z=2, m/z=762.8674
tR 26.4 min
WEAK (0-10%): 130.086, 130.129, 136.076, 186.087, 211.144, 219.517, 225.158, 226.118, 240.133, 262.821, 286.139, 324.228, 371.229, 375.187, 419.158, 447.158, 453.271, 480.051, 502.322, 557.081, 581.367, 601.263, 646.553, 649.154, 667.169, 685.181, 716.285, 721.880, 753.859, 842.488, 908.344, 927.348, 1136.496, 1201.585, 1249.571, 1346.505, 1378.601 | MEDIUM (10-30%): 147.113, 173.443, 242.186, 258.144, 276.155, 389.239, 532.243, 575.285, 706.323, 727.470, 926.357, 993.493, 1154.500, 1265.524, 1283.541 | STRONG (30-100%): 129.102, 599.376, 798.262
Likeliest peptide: LKEC[Carboxymethyl]C[Trioxidation]DKPLLEK (prob. 90%)
Chemical formula: C63H109N15O24S2
Error: -0.6 ppm
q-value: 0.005
Protein's organism: Bos taurus
Precursor neutral mass: 1523.720 Da
Peak labels: [(129.102, "y1-H2O+"), (130.086, "y1-NH3+"), (147.113, "y1+"), (211.144, "int(PL)"), (225.158, "b2-NH3+"), (242.186, "b2+"), (258.144, "y2-H2O+"), (276.155, "y2+"), (324.228, "int(PLL)"), (371.229, "b3+"), (389.239, "y3+"), (419.158, "int(KEC[Carboxymethyl])"), (453.271, "int(PLLE)"), (502.322, "y4+"), (532.243, "b4+"), (557.081, "int(EC[Carboxymethyl]C[Trioxidation]D)"), (581.367, "y5-H2O+"), (599.376, "y5+"), (706.323, "y11++"), (727.470, "y6+"), (753.859, "prec-H2O++"), (798.262, "b6+"), (842.488, "y7+"), (908.344, "b7-H2O+"), (926.357, "b7+"), (993.493, "y8+"), (1136.496, "b9+"), (1154.500, "y9+"), (1249.571, "b10+"), (1283.541, "y10+")]

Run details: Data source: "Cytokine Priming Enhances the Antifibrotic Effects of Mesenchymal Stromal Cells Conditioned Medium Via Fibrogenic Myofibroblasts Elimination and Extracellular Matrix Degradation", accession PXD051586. The sample material stems from Homo sapiens. The study tests whether conditioned medium from human adipose-derived mesenchymal stromal cells promotes fibrosis resolution in vitro, and whether cytokine priming of the cells enhances this effect. The secreted proteome of resting and cytokine-primed stromal cell conditioned medium from four donors was profiled by label-free LC-MS/MS. Sample details: strain: adipose-derived mesenchymal stromal cells; material: conditioned medium; treatment: none (resting); extract: proteins retained on 3 kDa filter. The protease here was trypsin. The instrument used was Orbitrap Fusion.